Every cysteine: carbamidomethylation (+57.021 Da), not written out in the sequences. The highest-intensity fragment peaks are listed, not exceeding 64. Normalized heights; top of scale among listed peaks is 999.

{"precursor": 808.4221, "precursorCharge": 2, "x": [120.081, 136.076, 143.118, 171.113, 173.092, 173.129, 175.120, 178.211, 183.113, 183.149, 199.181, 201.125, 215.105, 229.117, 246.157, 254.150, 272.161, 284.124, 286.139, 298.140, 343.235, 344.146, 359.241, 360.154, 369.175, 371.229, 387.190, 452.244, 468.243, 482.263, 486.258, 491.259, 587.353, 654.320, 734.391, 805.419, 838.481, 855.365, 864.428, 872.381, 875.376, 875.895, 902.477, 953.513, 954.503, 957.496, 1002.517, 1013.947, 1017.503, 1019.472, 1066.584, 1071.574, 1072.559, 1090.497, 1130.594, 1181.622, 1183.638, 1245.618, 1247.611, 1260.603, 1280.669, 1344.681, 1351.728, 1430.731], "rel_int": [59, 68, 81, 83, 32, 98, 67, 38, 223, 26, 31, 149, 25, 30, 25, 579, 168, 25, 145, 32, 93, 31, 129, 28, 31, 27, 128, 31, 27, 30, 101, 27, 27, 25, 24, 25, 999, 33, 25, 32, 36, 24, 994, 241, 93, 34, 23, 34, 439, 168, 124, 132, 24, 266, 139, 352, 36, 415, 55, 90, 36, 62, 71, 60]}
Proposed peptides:
* VTAVDIDPAM[Oxidation]LDIAR: 99%
PTMs: oxidation on M10; Molecular formula: C69H118N18O24S; Calculated monoisotopic mass: 1614.8287 Da; Precursor error: +0.6 ppm; Intensity explained: 78%; Bonds covered: 12 of 14; Protein match: LOW QUALITY PROTEIN: methyltransferase-like protein 13 (LOC113501336, A0A7E5WC18); Organism: Trichoplusia ni; Observed mass: 1614.830 Da; Order not shown by the fragments: V1-T2, L11-D12
Matched peaks: int. AV-CO 143.118 | int. AV 171.113 | int. TA 173.092 | a2+ 173.129 | y1+ 175.120 | b2-H2O+ 183.113 | b2+ 201.125 | int. VD 215.105 | int. DI 229.117 | y2+ 246.157 | b3-H2O+ 254.150 | b3+ 272.161 | int. DPA 284.124 | int. AVD 286.139 | a4+ 343.235 | int. DID 344.146 | y3+ 359.241 | b4+ 371.229 | int. TAVD 387.190 | b5-H2O+ 468.243 | b5+ 486.258 | y5+ 587.353 | y6+ 734.391 | y7+ 805.419 | y8-CH4SO+ 838.481 | y8+ 902.477 | y9-CH4SO+ 953.513 | y9+ 1017.503 | y10+ 1130.594 | y11-CH4SO+ 1181.622 | y11+ 1245.618 | y12+ 1344.681 | y13-CH4SO+ 1351.728

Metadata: Species listed for the study: Spodoptera frugiperda and Trichoplusia ni. Conditions of this sample: strain: High Five; material: cells; extract: tryptic peptides, high pH reversed-phase prefractionated; method: MaxQuant Andromeda peak list, HCD FTMS. The proteins had been digested by trypsin. Note that fragments of known charge are reported as if singly charged.